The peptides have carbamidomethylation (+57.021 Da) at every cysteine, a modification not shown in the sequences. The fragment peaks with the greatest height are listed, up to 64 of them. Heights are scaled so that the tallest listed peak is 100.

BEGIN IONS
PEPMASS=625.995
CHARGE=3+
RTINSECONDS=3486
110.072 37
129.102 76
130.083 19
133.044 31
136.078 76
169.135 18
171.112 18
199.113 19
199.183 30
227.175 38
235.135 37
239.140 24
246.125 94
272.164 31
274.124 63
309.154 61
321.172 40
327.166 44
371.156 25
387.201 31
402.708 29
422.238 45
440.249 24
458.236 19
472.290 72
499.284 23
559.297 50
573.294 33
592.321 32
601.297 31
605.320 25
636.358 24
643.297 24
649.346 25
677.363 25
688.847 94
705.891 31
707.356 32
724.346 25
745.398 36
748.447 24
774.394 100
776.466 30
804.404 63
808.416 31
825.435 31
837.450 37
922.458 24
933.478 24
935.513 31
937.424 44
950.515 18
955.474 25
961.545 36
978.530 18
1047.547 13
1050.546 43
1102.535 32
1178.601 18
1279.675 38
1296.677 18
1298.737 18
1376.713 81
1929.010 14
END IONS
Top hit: ILCIPTQLYSQHFQK, confident
PTMs: only the fixed ones
Chemical formula: C86H134N22O23S
Cleavages seen: 8 of 14
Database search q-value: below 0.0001
Neutral mass: 1874.963 Da
Stretches of unproven order: P5-T6, L8-Y9, S10-Q11, F13-K15
Fragment matches:
m/z 422.238: y3
m/z 559.297: y4
m/z 774.394: y6
m/z 1050.546: y8
m/z 1178.601: y9
m/z 1376.713: y11
m/z 688.847: y11^2+
m/z 745.398: y12^2+
m/z 227.175: b2
m/z 387.201: b3
m/z 129.102: y1-18
m/z 199.183: a2
m/z 309.154: int PTQ-18
m/z 327.166: int PTQ
m/z 440.249: int IPTQ
m/z 110.072: immonium H
m/z 133.044: immonium C(cam)
m/z 136.078: immonium Y

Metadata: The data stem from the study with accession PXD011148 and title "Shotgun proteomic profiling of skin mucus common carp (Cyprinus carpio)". Organism(s): Cyprinus carpio. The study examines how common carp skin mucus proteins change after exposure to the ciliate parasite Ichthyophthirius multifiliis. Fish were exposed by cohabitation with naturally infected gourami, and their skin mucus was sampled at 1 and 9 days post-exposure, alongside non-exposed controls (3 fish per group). Experimental condition: material: skin mucus; treatment: Ichthyophthirius multifiliis exposure by cohabitation; time: 1 day post-exposure; group: exposed 1 day. Digestion was done with trypsin. Instrument for these spectra: TripleTOF 5600.